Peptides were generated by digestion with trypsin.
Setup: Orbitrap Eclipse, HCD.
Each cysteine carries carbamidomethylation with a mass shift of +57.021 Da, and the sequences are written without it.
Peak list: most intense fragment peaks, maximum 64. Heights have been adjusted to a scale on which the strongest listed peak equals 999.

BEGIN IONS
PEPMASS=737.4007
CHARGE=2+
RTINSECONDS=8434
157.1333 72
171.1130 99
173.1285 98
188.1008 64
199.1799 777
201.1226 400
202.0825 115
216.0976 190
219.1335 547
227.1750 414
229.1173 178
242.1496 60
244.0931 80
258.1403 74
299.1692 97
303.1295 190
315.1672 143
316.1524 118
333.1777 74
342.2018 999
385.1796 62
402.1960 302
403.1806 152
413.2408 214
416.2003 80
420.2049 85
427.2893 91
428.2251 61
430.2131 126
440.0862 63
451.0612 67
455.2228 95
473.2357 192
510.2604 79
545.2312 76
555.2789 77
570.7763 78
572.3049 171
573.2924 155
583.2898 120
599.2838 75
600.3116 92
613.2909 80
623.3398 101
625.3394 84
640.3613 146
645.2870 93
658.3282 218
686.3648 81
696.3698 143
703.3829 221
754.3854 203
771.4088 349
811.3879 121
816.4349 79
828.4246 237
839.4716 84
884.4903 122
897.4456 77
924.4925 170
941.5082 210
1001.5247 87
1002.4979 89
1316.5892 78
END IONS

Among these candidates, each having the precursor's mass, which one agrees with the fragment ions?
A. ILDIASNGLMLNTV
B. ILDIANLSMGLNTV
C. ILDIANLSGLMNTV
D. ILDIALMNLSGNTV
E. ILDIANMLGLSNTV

ILDIANMLGLSNTV, labeled E. Matching b and y ions: 4 for A, 5 for B, 5 for C, 5 for D and 9 for E.

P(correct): 99%
Fragment matches:
342.2018: b_3
199.1799: a_2
219.1335: y_2
227.1750: b_2
201.1226: y_2-H2O
771.4088: b_7
402.1960: y_4-H2O
413.2408: internal-LDIA
941.5082: b_9
754.3854: b_7-NH3
216.0976: internal-NT
303.1295: internal-SNT
229.1173: internal-LD
572.3049: y_6-H2O
924.4925: b_9-NH3
573.2924: y_6-NH3
403.1806: y_4-NH3
640.3613: b_6
315.1672: y_3-H2O
430.2131: internal-IANM
884.4903: b_8
316.1524: y_3-NH3
202.0825: internal-SN
623.3398: b_6-NH3
171.1130: internal-LG
299.1692: internal-IAN
1002.4979: y_10-NH3
1001.5247: y_10-H2O
420.2049: y_4
686.3648: y_7-NH3
816.4349: y_8-H2O
333.1777: y_3
188.1008: internal-NT-CO